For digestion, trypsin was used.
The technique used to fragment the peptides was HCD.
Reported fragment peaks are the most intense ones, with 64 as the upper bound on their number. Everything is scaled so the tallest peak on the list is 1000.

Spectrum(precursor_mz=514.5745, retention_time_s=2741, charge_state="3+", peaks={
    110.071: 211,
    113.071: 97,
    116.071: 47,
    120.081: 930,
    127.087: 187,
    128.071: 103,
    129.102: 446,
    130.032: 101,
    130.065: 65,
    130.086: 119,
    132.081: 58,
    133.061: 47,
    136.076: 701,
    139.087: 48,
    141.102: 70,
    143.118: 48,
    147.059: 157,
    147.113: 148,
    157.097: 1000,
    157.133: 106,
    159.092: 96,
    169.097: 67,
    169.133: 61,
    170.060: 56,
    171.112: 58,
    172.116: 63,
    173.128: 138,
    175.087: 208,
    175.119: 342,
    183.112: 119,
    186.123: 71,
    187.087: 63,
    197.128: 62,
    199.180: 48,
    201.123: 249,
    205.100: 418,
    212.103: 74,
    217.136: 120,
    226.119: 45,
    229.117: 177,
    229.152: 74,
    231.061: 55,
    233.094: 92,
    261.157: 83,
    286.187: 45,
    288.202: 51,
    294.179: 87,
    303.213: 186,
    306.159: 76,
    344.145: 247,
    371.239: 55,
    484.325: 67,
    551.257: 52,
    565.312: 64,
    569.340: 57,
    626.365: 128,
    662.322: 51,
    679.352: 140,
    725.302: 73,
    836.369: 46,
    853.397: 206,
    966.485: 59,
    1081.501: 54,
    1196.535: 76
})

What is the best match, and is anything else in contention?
{"TMLDDLC[Propionamide]NFDRK": "90%"}

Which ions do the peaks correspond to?
F immonium = 120.081 | y1-H2O = 129.102 | a2 = 205.100 | int. LDD = 344.145 | y6 = 853.397 | y2 = 303.213 | y1 = 147.113 | y5 = 679.352 | y1-NH3 = 130.086 | b2 = 233.094 | y9 = 1196.535 | y4 = 565.312 | y7 = 966.485 | y8 = 1081.501 | y5-NH3 = 662.322 | y6-NH3 = 836.369 | y2-NH3 = 286.187

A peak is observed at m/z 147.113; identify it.
At m/z 147.113 the ion is y1, which denotes the last residue (K), charge 1+.

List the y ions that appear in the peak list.
y1, y2, y4, y5, y6, y7, y8 and y9.

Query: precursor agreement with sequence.
That is an error of +0.2 ppm, since the calculated m/z is 514.5744.